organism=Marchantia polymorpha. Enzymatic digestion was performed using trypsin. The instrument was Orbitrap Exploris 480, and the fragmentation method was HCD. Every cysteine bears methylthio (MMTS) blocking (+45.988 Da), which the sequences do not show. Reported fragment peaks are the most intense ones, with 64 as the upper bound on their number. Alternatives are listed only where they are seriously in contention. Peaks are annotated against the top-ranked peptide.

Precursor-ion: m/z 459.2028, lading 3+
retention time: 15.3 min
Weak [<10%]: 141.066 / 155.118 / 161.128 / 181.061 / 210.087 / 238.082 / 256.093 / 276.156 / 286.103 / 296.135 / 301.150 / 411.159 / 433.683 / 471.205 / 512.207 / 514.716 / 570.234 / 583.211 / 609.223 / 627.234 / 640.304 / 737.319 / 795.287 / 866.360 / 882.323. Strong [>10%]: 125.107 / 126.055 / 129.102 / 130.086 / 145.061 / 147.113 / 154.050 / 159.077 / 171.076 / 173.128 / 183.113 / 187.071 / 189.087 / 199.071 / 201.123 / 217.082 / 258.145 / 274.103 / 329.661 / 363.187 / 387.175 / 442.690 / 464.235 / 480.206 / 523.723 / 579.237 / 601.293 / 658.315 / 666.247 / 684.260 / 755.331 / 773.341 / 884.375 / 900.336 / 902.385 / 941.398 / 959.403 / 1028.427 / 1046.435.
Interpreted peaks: 773.341 y7, 189.087 int(TS), 217.082 int(SE), 173.128 a2, 1046.435 y10, 959.403 y9, 658.315 y6, 171.076 int(TS-H2O), 147.113 y1, 464.235 y4, 201.123 b2, 523.723 y10++, 363.187 y3, 129.102 y1-H2O, 187.071 int(GE), 199.071 int(SE-H2O), 387.175 y7++, 130.086 y1-NH3, 145.061 int(SG), 755.331 y7-H2O, 902.385 y8, 442.690 y8-H2O++, 941.398 y9-H2O, 183.113 b2-H2O, 1028.427 y10-H2O, 579.237 y11-H2O++, 159.077 int(GE-CO), 274.103 int(ESG), 480.206 y9++, 258.145 y2-H2O, 329.661 y6++, 884.375 y8-H2O, 601.293 y5, 514.716 y10-H2O++, 276.156 y2, 256.093 int(ESG-H2O), 301.150 y5++, 471.205 y9-H2O++, 296.135 int(GHT), 640.304 y6-H2O, 411.159 int(N(+0.98)GHT)
Proposed sequence: LSESGEN(+0.98)GHTSEK - 99%
PTMs: deamidation on N7; Elemental formula: C54H86N16O26; Theoretical neutral mass: 1374.5899 Da; Mass error: -2.4 ppm; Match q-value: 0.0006; Precursor neutral mass: 1374.587 Da